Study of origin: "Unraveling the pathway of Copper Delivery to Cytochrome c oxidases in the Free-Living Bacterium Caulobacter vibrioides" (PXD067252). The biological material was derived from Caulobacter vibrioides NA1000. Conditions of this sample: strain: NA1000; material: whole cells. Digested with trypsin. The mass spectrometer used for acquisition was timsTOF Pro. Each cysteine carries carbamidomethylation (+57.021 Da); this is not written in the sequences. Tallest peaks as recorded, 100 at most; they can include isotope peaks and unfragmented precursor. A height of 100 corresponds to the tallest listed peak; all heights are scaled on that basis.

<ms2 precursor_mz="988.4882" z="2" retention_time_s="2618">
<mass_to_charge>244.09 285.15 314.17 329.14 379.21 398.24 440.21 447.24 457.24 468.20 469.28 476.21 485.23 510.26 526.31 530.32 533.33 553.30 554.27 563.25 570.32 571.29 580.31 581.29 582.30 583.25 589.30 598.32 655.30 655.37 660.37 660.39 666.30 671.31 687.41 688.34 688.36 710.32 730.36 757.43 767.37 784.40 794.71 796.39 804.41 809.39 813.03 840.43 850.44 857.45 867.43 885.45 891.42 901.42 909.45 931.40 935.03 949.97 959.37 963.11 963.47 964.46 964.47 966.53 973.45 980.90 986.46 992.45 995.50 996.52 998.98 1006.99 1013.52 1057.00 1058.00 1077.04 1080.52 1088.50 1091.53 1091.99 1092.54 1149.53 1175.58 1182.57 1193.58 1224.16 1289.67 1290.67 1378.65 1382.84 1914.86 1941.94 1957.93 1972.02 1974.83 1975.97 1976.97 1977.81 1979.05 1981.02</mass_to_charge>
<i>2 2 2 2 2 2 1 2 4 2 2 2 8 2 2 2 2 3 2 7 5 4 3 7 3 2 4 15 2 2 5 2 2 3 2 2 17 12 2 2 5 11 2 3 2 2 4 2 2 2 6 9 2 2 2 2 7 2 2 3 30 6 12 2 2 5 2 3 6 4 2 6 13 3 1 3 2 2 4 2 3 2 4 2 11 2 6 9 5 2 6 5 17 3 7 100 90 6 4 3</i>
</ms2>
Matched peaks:
| m/z | ion |
|---|---|
| 1975.97 | precursor |
| 1976.97 | precursor isotope |
| 963.47 | y8 |
| 598.32 | b6 |
| 710.32 | y5 |
| 964.47 | y8 isotope |
| 784.40 | b7 |
| 885.45 | b8 |
| 485.23 | b5 |
| 563.25 | y4 |
| 581.29 | b6-NH3 |
| 995.50 | b9-H2O |
| 867.43 | b8-H2O |
| 1378.65 | y11 |
| 570.32 | a6 |
| 767.37 | b7-NH3 |
| 1091.53 | y9 |
| 1092.54 | y9 isotope |
| 580.31 | b6-H2O |
| 468.20 | b5-NH3 |
| 809.39 | y6 |
| 857.45 | a8 |
| 314.17 | b3 |
Ranking:
1) IAENGLWTQPGVFSWDR: very strong, 99%
PTMs: none | Precursor mass error: +1.5 ppm | Bonds covered: 9 of 16 | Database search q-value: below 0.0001 | Protein: 16S rRNA m(2)G 1207 methyltransferase RsmC (CCNA_01914, A0A0H3C929) | Taxon: Caulobacter vibrioides